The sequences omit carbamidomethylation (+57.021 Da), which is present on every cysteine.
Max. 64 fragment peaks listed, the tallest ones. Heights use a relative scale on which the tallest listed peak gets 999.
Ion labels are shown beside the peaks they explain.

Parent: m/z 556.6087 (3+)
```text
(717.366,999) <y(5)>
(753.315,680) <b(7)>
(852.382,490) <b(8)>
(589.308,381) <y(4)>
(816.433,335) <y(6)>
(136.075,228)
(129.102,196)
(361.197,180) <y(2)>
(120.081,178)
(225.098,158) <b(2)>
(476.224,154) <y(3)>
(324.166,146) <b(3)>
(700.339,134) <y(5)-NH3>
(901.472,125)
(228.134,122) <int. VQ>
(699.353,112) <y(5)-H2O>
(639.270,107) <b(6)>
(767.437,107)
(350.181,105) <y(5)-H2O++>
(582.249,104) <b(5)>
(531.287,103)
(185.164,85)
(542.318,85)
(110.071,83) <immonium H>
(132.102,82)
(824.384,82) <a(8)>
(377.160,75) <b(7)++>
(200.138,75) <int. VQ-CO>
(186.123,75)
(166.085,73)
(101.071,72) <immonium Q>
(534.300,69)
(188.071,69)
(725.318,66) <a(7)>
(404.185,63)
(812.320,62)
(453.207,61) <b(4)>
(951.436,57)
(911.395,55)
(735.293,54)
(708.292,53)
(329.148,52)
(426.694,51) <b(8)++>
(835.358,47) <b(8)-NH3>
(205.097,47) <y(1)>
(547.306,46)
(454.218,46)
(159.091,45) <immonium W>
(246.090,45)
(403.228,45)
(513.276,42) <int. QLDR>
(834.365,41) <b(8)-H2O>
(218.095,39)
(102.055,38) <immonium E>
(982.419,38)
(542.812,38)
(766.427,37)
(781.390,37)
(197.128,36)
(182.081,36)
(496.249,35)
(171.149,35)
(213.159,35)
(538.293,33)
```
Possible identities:
- SHVEEGNVVQLDRW (almost certain)
Mods: none; Formula: C72H110N22O24; Monoisotopic mass: 1666.8063 Da; Explained intensity: 67%; Backbone bonds with an ion: 12 of 13; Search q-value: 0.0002; Protein match: Diacylglycerol kinase zeta (DGKZ, Q13574); Species: Homo sapiens; Precursor neutral mass: 1666.804 Da; Residues the ladder does not order: S1-H2

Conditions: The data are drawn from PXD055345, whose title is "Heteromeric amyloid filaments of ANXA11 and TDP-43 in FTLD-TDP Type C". The sample was prepared from Homo sapiens. Recorded for this sample: material: prefrontal cortex, sarkosyl-insoluble filament extract; clinical group: FTLD-TDP type C; extract: sarkosyl-insoluble, chymotrypsin digest; fraction: 2. The peptides come from proteins digested with chymotrypsin. Instrument: Q Exactive Plus, HCD.